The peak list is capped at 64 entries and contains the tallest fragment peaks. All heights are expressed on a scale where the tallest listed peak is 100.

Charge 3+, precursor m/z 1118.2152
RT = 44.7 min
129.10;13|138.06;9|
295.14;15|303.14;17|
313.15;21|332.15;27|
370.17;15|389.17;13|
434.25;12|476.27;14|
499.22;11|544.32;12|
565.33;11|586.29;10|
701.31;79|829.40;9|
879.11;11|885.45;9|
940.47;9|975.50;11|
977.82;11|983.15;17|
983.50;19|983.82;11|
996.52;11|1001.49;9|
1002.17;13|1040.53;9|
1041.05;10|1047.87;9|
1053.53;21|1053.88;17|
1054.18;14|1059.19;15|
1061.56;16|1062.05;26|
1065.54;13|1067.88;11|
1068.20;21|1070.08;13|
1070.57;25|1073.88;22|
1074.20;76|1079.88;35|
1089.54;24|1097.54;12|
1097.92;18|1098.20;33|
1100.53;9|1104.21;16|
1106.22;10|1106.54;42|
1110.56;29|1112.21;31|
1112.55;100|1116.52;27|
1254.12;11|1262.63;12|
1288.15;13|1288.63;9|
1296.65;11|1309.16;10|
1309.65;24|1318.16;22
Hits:
- YRRPFRPRPPQQPTTEGGDGETKPSQGPTD (confidence 0.90)
Theoretical neutral mass: 3351.6345 Da
Matched intensity: 39%
Bonds covered: 8 of 29
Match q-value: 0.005
Termini: one end was not made by the enzyme
Assigned peaks: {"internal PSQ-H2O": 295.14, "b2-NH3": 303.14, "internal PSQ": 313.15, "y3": 332.15, "internal PSQG": 370.17, "y4": 389.17, "b3": 476.27, "y5-H2O": 499.22, "b8++": 565.33, "y7": 701.31, "y8": 829.40, "b18++": 1061.56, "b19-NH3++": 1110.56, "parent-H2O+++": 1112.21, "parent-NH3+++": 1112.55, "y11": 1116.52, "b22-NH3++": 1254.12, "b22++": 1262.63, "b23-NH3++": 1318.16}

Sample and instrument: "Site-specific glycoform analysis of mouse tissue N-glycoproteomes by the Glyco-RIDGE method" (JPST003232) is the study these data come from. Material from Mus musculus was analysed. Sample details: material: testis. Digestion: trypsin. Data were collected on LTQ Orbitrap Velos.